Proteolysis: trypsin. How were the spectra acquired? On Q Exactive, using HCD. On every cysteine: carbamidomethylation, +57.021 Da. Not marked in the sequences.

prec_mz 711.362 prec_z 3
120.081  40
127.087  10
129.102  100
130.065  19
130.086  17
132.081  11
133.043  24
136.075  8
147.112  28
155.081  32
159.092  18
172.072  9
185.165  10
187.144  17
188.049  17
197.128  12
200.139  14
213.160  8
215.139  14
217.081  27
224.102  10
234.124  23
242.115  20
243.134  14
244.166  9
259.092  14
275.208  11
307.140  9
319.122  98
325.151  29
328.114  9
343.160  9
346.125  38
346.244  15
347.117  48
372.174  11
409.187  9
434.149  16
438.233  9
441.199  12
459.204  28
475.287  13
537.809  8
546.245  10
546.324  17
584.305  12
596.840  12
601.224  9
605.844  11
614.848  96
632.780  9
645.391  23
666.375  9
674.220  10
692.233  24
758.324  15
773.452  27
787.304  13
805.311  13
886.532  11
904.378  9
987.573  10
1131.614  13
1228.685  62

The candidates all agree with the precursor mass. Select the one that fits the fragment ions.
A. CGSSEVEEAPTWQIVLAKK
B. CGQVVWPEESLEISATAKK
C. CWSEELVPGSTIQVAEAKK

Option C, CWSEELVPGSTIQVAEAKK.

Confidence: 99%
Matched peaks: int(PG-CO) at 127.087, y1-H2O at 129.102, y1-NH3 at 130.086, a1 at 133.043, y1 at 147.112, int(PG) at 155.081, imm(W) at 159.092, int(LV-CO) at 185.165, int(TI-CO) at 187.144, int(VP) at 197.128, int(AK) at 200.139, int(LV) at 213.160, int(TI) at 215.139, int(SE) at 217.081, int(PGS-H2O) at 224.102, int(PGS) at 242.115, int(EL) at 243.134, int(EE) at 259.092, y2 at 275.208, a2 at 319.122, int(SEE-H2O) at 328.114, int(PGST) at 343.160, int(SEE) at 346.125, y3 at 346.244, b2 at 347.117, int(EEL) at 372.174, b3 at 434.149, int(SEEL) at 459.204, y4 at 475.287, y10^2+ at 537.809, y5 at 546.324, int(PGSTIQ) at 584.305, y12-H2O^2+ at 605.844, y12^2+ at 614.848, y6 at 645.391, b5-H2O at 674.220, b5 at 692.233, y7 at 773.452, b6-H2O at 787.304, b6 at 805.311, y8 at 886.532, b7 at 904.378, y9 at 987.573, y12 at 1228.685